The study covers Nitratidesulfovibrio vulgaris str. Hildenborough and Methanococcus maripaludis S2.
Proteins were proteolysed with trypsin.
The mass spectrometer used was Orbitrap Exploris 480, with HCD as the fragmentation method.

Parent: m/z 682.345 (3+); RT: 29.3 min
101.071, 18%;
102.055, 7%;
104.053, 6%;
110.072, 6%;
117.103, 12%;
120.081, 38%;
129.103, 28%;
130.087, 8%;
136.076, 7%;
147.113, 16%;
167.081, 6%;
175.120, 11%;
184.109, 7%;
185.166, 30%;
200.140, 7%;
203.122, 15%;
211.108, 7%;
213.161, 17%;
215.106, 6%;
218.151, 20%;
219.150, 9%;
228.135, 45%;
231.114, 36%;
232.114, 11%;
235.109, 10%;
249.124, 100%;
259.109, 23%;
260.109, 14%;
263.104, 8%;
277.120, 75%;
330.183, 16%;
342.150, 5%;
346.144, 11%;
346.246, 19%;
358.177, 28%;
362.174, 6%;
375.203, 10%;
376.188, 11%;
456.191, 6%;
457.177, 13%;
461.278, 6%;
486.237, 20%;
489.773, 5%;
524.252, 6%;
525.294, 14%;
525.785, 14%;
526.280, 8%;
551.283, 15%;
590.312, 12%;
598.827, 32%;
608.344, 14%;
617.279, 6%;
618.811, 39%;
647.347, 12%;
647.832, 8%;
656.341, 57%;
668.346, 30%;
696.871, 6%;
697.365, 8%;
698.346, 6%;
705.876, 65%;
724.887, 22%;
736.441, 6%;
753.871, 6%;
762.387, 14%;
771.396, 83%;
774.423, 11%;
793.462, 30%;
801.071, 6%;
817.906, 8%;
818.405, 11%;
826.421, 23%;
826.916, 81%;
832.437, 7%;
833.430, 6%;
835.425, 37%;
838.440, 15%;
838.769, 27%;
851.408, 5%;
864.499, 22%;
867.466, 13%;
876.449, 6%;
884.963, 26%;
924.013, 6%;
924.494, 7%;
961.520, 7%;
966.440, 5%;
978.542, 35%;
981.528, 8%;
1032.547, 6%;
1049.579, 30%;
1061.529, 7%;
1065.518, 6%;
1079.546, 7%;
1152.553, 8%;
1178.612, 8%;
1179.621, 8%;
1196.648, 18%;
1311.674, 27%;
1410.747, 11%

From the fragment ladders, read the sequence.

Precursor m/z = 682.345, charge = 3+, neutral mass = 2044.013 Da.

y fragments, read from the C-terminus, starting with one water and one proton (19.018):
y1 147.113: +128.095 = K
y2 218.151: +71.038 = A
y3 346.246: +128.095 = K
y4 461.278: +115.032 = D
y5 608.344: +147.066 = F
y6 736.441: +128.097 = K
y7 793.462: +57.021 = G
y8 864.499: +71.037 = A
y9 978.542: +114.043 = N
y10 1049.579: +71.037 = A
y11 1196.648: +147.069 = F
y12 1311.674: +115.026 = D
y13 1410.747: +99.073 = V
From the end of the y ladder to the whole peptide (MH+): 634.27 = an unassigned stretch

b series | from N-terminus | start H+ (1.007):
b2 277.120: +276.113 = possibly E + F
b3 376.188: +99.068 = V

Given the precursor mass, the b ion at 376.188 and the y ion at 1410.747 break bonds that are 259.09 apart: possibly C + R, or M + Q

Combined: <276.113>V<259.09>VDFANAGKFDKAK. These steps give only the mass of each gap.

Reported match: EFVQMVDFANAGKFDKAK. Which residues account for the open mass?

The gap of 276.113 is EF, calculated 276.111.
The gap of 259.09 is QM, calculated 259.099.
Calculated mass 2044.009 Da; observed 2044.013 Da.

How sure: 0.99
Annotation:
- 147.113: y1
- 218.151: y2
- 346.246: y3
- 461.278: y4
- 608.344: y5
- 736.441: y6
- 793.462: y7
- 864.499: y8
- 978.542: y9
- 489.773: y9++
- 1049.579: y10
- 525.294: y10++
- 1196.648: y11
- 598.827: y11++
- 1311.674: y12
- 656.341: y12++
- 1410.747: y13
- 705.876: y13++
- 771.396: y14++
- 835.425: y15++
- 884.963: y16++
- 277.120: b2
- 376.188: b3
- 129.103: y1-H2O
- 130.087: y1-NH3
- 200.140: y2-H2O
- 961.520: y9-NH3
- 1032.547: y10-NH3
- 1179.621: y11-NH3
- 590.312: y11-NH3++
- 647.832: y12-NH3++
- 696.871: y13-H2O++
- 697.365: y13-NH3++
- 762.387: y14-H2O++
- 826.421: y15-H2O++
- 826.916: y15-NH3++
- 876.449: y16-NH3++
- 259.109: b2-H2O
- 358.177: b3-H2O
- 486.237: b4-H2O
- 617.279: b5-H2O
- 102.055: a1
- 249.124: a2
- 228.135: internal VQ
- 232.114: internal QM-CO
- 235.109: internal DF-CO
- 260.109: internal QM
- 263.104: internal DF
- 346.144: internal MVD
- 362.174: internal VDF
- 375.203: internal FVQ
- 101.071: Q immonium
- 104.053: M immonium
- 120.081: F immonium